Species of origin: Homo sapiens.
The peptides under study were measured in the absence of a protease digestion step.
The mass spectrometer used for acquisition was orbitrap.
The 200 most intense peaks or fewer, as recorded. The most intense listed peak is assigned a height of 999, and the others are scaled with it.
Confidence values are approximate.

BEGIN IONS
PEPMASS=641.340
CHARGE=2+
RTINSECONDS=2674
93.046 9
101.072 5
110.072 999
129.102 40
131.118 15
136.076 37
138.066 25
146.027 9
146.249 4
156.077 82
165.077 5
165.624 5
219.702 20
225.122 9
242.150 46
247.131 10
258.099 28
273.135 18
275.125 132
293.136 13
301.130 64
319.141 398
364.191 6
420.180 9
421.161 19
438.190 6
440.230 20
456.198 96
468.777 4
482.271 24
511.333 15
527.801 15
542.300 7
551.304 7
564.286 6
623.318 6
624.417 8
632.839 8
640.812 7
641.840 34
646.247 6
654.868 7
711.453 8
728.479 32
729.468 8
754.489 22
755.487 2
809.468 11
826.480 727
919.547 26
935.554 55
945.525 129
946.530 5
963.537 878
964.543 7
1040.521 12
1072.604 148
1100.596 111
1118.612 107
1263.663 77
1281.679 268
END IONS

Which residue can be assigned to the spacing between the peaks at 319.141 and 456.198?
Observed 137.057, residue mass 137.059, matched to histidine (H).

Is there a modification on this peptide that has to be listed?
Modifications to report: none.

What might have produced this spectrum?
1. IQLRISDHHY - high

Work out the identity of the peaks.
101.072 immonium Q; 110.072 immonium H; 136.076 immonium Y; 225.122 b2-NH3; 242.150 b2; 247.131 int. HH-CO; 275.125 int. HH; 301.130 y2-H2O; 319.141 y2; 438.190 y3-H2O; 456.198 y3; 482.271 b8++; 511.333 b4; 624.417 b5; 711.453 b6; 826.480 b7; 945.525 b8-H2O; 946.530 b8-H2O 13C; 963.537 b8; 964.543 b8 13C; 1040.521 y8; 1072.604 a9; 1100.596 b9

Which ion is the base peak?
m/z 110.072, ion immonium H, the immonium ion of histidine.

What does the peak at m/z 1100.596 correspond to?
m/z 1100.596 is labelled b9, which refers to the first 9 residues (IQLRISDHH), charge 1+.

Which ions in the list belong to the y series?
y2, y3 and y8.

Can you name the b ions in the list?
b2, b4, b5, b6, b7, b8 and b9.